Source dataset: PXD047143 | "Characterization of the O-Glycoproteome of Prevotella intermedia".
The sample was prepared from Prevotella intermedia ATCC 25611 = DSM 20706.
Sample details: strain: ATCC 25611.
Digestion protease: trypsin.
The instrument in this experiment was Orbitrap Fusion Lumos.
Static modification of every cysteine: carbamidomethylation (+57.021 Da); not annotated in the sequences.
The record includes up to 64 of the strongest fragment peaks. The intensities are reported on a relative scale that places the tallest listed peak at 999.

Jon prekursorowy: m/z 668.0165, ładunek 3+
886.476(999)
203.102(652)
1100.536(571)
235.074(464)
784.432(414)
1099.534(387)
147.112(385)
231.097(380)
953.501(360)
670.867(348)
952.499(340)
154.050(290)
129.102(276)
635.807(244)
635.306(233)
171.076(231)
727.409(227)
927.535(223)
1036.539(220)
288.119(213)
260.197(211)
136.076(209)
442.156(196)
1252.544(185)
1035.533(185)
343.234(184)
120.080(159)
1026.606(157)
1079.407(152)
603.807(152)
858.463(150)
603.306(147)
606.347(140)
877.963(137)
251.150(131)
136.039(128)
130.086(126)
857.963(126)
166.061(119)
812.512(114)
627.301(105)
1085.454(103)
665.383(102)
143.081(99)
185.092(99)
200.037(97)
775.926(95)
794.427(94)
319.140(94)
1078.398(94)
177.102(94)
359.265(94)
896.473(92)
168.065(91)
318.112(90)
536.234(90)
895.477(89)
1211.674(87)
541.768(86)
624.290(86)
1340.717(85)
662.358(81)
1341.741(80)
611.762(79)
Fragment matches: {"147.11": "y1", "343.23": "y3", "812.51": "y7", "927.54": "y8", "1026.61": "y9", "1211.67": "y11", "606.35": "y11++", "1340.72": "y12", "670.87": "y12++", "727.41": "y13++", "784.43": "y14++", "857.96": "y15++", "886.48": "y16++", "231.10": "b2", "288.12": "b3", "129.10": "y1-H2O", "130.09": "y1-NH3", "662.36": "y12-NH3++", "877.96": "y16-NH3++", "203.10": "a2", "319.14": "GFN internal", "120.08": "imm(F)", "858.46": "y15++ M+1"}
Candidate peptides:
1) TEGFNIENAVDANRKPVK (0.99)
Modified residues: none | Chemical formula: C86H140N26O29 | Error: -0.1 ppm | Explained intensity: 45% | Neutral mass: 2001.028 Da | Order not fixed by the main ion series: T1-E2, N8-A9, A12-K15, P16-V17